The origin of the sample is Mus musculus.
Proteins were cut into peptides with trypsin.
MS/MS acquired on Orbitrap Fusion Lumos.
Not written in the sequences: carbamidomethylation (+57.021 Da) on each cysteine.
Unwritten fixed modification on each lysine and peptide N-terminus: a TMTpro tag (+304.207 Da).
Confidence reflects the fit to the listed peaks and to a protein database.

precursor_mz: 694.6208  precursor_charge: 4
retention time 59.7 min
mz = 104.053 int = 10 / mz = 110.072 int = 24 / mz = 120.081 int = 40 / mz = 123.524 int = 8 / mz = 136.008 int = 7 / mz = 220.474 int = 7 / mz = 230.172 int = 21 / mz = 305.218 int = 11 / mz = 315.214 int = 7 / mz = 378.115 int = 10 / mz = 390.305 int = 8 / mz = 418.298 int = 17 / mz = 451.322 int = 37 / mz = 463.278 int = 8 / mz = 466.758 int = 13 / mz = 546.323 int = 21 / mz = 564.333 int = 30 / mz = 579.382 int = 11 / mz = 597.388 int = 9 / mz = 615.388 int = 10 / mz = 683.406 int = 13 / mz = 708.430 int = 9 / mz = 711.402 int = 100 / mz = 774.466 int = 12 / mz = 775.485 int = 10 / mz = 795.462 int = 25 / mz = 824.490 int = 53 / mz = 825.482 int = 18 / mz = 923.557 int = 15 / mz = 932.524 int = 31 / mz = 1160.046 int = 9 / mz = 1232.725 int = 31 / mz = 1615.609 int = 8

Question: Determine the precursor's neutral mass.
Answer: Taking the proton mass 1.00728 off the m/z and then multiplying by 4 gives 2774.454 Da.

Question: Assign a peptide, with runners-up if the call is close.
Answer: TGTFIVIDAMMDMIHSEQK, probability 0.99

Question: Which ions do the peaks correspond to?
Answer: imm M 104.05; imm H 110.07; imm F 120.08; intact tag 305.22; internal-MMD 378.12; y1 451.32; b2 463.28; y5++ 466.76; b3-H2O 546.32; b3 564.33; y2 579.38; a4 683.41; y3 708.43; b4 711.40; y4 795.46; b5 824.49; b6 923.56; y5 932.52

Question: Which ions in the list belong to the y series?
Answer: y1, y2, y3, y4 and y5.

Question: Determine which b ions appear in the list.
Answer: b2, b3, b4, b5 and b6.

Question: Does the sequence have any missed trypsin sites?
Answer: No site was missed.

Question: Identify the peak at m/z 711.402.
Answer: The peak at m/z 711.402 is the ion b4, which here means the first 4 residues (TGTF), charge 1+.